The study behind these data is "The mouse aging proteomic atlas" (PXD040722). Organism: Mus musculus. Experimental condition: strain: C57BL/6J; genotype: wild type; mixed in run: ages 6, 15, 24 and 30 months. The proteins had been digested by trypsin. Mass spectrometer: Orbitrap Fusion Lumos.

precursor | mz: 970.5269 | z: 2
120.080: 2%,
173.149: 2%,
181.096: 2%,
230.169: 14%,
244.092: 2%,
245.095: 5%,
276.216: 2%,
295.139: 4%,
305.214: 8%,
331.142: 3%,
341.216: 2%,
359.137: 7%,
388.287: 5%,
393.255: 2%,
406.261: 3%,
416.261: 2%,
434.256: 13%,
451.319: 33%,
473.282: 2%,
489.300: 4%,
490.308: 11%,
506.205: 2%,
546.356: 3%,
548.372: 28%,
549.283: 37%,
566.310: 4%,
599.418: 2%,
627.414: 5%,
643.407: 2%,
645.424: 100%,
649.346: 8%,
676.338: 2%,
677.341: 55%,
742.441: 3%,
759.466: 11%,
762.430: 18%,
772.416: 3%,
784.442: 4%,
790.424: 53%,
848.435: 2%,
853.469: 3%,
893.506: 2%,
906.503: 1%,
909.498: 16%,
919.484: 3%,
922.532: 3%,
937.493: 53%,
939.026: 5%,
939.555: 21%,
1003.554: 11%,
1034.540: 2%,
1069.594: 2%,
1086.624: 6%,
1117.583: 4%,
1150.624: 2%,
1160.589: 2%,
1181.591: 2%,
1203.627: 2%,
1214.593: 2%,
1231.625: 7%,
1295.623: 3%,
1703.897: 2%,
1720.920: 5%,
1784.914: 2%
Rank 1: [TMTpro]-EDQIFPM[Oxidation]NPPK[TMTpro] (0.99)
Formula: C75[13C]14H140N16[15N]4O25S
Calculated monoisotopic mass: 1939.0370 Da
Mass error: +1.1 ppm
Backbone bonds with an ion: 10 of 10
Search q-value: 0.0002
Protein match: Myosin-2 (Myh2, G3UW82)
Location: 74-84
Organism: Mus musculus
Precursor neutral mass: 1939.039 Da
Order not shown by the fragments: none
Assigned peaks: {"120.08": "immonium F", "244.09": "int DQ", "245.10": "int PM[Oxidation]", "305.21": "whole tag", "359.14": "int PM[Oxidation]N", "406.26": "a1", "434.26": "b1", "451.32": "y1", "506.21": "int FPM[Oxidation]N", "548.37": "y2", "549.28": "b2", "627.41": "y3-H2O", "645.42": "y3", "649.35": "a3", "677.34": "b3", "742.44": "y4-NH3", "759.47": "y4", "762.43": "a4", "772.42": "b4-H2O", "790.42": "b4", "906.50": "y5", "909.50": "a5", "919.48": "b5-H2O", "937.49": "b5", "939.56": "y6-CH4SO", "1003.55": "y6", "1034.54": "b6", "1086.62": "y7-CH4SO", "1117.58": "b7-CH4SO", "1150.62": "y7", "1181.59": "b7", "1231.63": "b8-CH4SO", "1295.62": "b8"}